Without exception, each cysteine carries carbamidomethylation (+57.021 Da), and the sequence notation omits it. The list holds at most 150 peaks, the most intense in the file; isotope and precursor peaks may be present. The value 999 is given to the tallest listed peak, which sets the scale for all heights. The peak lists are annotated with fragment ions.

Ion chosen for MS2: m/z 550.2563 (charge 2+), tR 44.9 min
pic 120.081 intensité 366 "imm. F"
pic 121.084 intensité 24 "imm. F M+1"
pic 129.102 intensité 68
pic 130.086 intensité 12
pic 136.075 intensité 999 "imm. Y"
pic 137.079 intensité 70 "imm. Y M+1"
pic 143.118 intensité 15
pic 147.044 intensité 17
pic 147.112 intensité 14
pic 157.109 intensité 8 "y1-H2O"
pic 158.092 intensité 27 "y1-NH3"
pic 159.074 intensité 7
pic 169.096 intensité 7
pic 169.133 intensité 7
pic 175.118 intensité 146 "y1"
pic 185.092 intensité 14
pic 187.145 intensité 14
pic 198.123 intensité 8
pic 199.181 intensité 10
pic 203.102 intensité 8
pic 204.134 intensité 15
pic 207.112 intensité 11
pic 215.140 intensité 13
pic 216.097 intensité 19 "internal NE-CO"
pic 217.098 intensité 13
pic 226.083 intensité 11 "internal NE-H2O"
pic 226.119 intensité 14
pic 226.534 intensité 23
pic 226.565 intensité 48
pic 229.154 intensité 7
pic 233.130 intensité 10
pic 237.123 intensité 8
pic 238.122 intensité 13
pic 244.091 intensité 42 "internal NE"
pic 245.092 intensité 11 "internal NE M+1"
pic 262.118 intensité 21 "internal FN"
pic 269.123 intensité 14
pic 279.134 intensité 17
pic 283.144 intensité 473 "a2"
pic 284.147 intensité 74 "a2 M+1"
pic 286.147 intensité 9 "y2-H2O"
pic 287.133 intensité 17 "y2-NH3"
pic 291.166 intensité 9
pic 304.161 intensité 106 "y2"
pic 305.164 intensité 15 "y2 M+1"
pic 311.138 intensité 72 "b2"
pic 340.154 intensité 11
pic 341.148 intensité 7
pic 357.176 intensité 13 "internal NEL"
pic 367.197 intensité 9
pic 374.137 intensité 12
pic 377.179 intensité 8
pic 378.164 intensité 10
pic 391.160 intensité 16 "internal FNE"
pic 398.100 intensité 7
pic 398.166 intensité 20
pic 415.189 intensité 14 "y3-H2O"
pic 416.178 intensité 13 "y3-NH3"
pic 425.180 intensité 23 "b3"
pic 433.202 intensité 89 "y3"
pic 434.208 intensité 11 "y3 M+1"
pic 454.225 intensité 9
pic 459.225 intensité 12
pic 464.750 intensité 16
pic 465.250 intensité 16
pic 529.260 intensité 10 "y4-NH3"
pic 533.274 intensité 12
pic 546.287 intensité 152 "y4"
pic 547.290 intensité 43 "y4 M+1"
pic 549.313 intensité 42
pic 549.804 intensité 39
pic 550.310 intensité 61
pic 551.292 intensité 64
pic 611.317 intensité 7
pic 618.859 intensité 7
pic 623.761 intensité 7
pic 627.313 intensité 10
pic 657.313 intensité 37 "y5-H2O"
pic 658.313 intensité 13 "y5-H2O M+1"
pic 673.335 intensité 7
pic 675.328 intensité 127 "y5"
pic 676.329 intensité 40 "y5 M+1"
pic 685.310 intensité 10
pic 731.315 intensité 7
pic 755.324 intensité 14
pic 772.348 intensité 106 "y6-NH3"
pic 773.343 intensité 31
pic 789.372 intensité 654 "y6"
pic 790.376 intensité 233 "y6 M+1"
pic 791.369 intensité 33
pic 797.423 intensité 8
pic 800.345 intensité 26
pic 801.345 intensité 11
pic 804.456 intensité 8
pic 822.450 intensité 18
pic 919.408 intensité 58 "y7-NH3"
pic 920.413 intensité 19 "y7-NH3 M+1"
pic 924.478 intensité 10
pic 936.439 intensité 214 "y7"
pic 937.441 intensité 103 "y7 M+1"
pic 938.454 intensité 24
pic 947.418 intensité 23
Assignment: YFNELEER
P(correct): 0.99
Formula: C49H70N12O17 | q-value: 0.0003 | Organism: Fervidobacterium changbaicum | Measured neutral mass: 1098.498 Da | Specificity: one end was not made by the enzyme | Residues the ladder does not order: none

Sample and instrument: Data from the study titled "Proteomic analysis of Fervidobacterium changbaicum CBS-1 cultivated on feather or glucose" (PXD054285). The biological material was derived from Fervidobacterium changbaicum. Sample details: strain: CBS-1; genome: CP026721. Proteolytic enzyme: trypsin. Acquisition instrument: Orbitrap Exploris 480.